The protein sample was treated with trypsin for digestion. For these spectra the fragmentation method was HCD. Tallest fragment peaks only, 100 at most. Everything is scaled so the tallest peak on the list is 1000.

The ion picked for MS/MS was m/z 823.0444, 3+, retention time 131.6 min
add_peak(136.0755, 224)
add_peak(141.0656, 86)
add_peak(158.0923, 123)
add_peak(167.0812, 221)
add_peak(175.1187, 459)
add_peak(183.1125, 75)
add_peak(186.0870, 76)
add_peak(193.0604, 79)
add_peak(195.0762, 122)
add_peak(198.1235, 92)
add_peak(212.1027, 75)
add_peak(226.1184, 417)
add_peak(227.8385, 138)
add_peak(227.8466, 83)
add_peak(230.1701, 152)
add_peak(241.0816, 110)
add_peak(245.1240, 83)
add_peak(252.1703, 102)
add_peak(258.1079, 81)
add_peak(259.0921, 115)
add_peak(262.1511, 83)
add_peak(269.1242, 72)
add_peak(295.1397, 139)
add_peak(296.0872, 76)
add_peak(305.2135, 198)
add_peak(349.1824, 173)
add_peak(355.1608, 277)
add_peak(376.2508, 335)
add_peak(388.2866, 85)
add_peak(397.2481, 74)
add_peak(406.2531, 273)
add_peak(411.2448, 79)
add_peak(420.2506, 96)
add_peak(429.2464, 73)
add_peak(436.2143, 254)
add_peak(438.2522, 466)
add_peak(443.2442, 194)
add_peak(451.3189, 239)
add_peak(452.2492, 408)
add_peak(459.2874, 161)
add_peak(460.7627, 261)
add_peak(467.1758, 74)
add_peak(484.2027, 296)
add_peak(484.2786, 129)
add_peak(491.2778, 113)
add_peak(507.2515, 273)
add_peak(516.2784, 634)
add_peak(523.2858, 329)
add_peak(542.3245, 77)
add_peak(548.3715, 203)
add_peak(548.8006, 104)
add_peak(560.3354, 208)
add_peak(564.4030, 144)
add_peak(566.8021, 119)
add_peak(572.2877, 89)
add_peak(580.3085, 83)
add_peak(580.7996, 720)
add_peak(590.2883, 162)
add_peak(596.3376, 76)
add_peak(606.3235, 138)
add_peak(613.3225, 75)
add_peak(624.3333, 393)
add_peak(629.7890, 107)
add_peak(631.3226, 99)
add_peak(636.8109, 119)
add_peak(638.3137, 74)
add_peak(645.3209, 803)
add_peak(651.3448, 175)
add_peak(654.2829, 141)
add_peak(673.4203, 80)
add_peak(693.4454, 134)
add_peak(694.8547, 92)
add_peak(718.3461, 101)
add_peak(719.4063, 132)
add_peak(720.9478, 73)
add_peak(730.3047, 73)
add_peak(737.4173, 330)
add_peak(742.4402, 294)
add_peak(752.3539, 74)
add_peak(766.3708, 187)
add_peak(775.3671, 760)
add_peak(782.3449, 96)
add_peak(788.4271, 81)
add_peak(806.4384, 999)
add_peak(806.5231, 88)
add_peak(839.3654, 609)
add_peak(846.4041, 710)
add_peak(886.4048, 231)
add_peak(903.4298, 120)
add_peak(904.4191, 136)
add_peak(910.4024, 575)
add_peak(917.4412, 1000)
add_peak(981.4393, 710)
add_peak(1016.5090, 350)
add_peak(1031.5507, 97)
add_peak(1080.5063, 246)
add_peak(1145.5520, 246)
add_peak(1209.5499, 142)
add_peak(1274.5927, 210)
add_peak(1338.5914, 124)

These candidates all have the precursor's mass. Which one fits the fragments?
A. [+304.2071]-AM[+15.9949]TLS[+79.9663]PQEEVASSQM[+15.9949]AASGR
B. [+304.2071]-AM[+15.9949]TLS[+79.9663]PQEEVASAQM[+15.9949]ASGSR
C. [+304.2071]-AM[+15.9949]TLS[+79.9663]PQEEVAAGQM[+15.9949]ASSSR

The peptide is [+304.2071]-AM[+15.9949]TLS[+79.9663]PQEEVAAGQM[+15.9949]ASSSR (C). Matched b and y ions stand at 12 for A, 13 for B and 18 for C.

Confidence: almost certain
Explained peaks: 158.0923 y1-NH3+, 175.1187 y1+, 245.1240 y2-NH3+, 262.1511 y2+, 305.2135 cleaved tag, 349.1824 y3+, 355.1608 PQE internal, 376.2508 b1+, 436.2143 y4+, 459.2874 b2-CH4SO+, 484.2027 PQEE internal, 507.2515 y5+, 523.2858 b2+, 560.3354 b3-CH4SO+, 590.2883 y6-CH4SO+, 596.3376 a3+, 606.3235 b3-H2O+, 624.3333 b3+, 654.2829 y6+, 673.4203 b4-CH4SO+, 718.3461 y7-CH4SO+, 719.4063 b4-H2O+, 737.4173 b4+, 775.3671 y8-CH4SO+, 782.3449 y7+, 806.4384 b5-H3PO4+, 839.3654 y8+, 846.4041 y9-CH4SO+, 886.4048 b5-H2O+, 904.4191 b5+, 910.4024 y9+, 917.4412 y10-CH4SO+, 981.4393 y10+, 1016.5090 y11-CH4SO+, 1031.5507 b7-H3PO4+, 1080.5063 y11+, 1145.5520 y12-CH4SO+, 1209.5499 y12+, 1274.5927 y13-CH4SO+, 1338.5914 y13+